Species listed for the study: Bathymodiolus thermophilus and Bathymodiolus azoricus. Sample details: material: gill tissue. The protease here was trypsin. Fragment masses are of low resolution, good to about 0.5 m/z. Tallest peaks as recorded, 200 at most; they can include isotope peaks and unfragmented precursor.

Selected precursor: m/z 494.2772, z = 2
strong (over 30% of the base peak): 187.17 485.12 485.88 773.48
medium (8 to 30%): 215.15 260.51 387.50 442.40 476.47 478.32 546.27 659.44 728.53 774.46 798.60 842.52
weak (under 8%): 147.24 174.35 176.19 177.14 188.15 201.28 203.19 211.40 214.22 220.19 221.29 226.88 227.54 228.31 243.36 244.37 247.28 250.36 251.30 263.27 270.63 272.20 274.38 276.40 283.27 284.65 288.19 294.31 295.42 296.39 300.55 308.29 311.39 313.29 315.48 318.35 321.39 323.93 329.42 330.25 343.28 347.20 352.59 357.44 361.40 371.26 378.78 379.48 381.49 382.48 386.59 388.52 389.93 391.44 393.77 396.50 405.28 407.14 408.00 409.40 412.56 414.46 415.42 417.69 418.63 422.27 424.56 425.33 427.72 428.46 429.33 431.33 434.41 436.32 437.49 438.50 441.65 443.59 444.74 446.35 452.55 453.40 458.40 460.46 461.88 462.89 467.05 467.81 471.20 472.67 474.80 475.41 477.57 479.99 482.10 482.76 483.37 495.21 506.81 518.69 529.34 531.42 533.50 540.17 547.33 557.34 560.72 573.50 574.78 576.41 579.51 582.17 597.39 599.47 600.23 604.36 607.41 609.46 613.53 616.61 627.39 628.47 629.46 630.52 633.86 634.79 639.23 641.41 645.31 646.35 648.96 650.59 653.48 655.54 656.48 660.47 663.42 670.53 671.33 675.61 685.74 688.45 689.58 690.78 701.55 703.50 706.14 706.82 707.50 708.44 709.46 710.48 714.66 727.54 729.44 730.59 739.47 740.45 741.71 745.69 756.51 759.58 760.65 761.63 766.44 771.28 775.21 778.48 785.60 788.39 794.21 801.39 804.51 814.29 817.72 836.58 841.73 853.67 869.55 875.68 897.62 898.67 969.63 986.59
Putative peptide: TLNLDLGNK
Certainty: 99%
PTMs: none | Chemical formula: C42H74N12O15 | Error: +0.2 ppm | Cleavages seen: 6 of 8 | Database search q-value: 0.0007 | Order not fixed by the main ion series: T1-L2, N8-K9
Peak labels: 431.33 y4, 546.27 y5 +D, 659.44 y6 +L, 773.48 y7 +N, 387.50 y7²⁺, 215.15 b2 +TL, 442.40 b4 +NL, 557.34 b5 +D, 670.53 b6 +L, 727.54 b7 +G, 653.48 b6-NH3, 710.48 b7-NH3, 187.17 a2, 485.12 p-H2O²⁺, 443.59 b4+i, 547.33 y5+i, 774.46 y7+i